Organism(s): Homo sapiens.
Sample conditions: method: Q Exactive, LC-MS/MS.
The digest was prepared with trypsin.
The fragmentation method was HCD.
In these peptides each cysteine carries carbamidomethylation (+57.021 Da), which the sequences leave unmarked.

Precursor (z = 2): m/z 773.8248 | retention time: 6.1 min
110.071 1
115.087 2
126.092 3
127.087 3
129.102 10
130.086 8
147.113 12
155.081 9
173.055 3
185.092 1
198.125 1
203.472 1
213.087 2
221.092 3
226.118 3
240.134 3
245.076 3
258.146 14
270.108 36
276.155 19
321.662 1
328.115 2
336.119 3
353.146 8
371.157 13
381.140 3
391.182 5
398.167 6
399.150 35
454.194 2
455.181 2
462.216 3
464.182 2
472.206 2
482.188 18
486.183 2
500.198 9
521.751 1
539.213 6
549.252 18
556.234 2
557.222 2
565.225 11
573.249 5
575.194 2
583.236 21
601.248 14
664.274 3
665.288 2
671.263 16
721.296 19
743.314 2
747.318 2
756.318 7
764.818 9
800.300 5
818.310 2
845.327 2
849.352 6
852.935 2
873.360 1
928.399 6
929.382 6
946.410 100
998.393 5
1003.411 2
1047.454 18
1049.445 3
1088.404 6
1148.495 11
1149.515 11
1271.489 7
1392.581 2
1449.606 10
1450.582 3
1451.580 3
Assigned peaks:
* 147.113 = y1
* 276.155 = y2
* 391.182 = y3
* 462.216 = y4
* 549.252 = y5
* 664.274 = y6
* 721.296 = y7
* 849.352 = y8
* 946.410 = y9
* 1047.454 = y10
* 1148.495 = y11
* 1392.581 = y13
* 1449.606 = y14
* 155.081 = b2
* 270.108 = b3
* 399.150 = b4
* 500.198 = b5
* 601.248 = b6
* 998.393 = b10
* 1271.489 = b13
* 129.102 = y1-18
* 130.086 = y1-17
* 258.146 = y2-18
* 928.399 = y9-18
* 929.382 = y9-17
* 381.140 = b4-18
* 482.188 = b5-18
* 583.236 = b6-18
* 127.087 = a2
* 371.157 = a4
* 472.206 = a5
* 573.249 = a6
* 764.818 = parent-18^2
* 173.055 = internal GD
* 198.125 = internal PQ-28
* 226.118 = internal PQ
* 245.076 = internal DE
* 398.167 = internal PQGD
* 556.234 = internal PQGDSA
Likeliest peptide: PGDETTPQGDSADEK
Estimated probability: 0.90
Runners-up: none
Modified residues: none
Chemical formula: C61H95N17O30
Calculated monoisotopic mass: 1545.6431 Da
Backbone bonds with an ion: 14 of 14